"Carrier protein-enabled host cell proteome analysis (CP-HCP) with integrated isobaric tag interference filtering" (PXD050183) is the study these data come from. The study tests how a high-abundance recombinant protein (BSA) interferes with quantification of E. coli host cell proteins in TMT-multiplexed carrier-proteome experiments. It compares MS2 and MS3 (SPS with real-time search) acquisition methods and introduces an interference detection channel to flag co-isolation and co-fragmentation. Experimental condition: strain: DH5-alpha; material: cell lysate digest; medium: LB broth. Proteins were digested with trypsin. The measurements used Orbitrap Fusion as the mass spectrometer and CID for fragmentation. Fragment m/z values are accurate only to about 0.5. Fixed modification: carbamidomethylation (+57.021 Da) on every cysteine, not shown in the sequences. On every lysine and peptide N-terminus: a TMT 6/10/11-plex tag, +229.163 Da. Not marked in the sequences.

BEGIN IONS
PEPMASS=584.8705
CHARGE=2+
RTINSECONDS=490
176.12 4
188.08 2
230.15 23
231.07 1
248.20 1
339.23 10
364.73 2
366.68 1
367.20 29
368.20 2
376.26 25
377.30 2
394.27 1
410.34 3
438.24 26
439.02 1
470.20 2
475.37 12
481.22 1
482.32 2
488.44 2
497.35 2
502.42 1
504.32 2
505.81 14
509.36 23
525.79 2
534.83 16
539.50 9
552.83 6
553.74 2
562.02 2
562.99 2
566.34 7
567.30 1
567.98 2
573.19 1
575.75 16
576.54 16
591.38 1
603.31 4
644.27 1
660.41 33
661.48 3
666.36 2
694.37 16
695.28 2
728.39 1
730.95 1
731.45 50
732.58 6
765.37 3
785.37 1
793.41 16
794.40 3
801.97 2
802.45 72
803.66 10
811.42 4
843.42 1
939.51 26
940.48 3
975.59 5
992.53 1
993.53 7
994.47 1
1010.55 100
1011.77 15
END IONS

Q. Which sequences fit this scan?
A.
* HAAGQVK (confidence 99%)

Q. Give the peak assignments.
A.
mz,ion
339.23,a1+
367.20,b1+
368.20,b1+ iso1
376.26,y1+
377.30,y1+ iso1
410.34,a2+
438.24,b2+
475.37,y2+
509.36,b3+
566.34,b4+
567.30,b4+ iso1
575.75,precursor-H2O++
603.31,y3+
660.41,y4+
661.48,y4+ iso1
694.37,b5+
695.28,b5+ iso1
731.45,y5+
732.58,y5+ iso1
765.37,a6+
793.41,b6+
794.40,b6+ iso1
802.45,y6+

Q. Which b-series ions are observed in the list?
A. b1, b2, b3, b4, b5 and b6.

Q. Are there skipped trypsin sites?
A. Count: 0.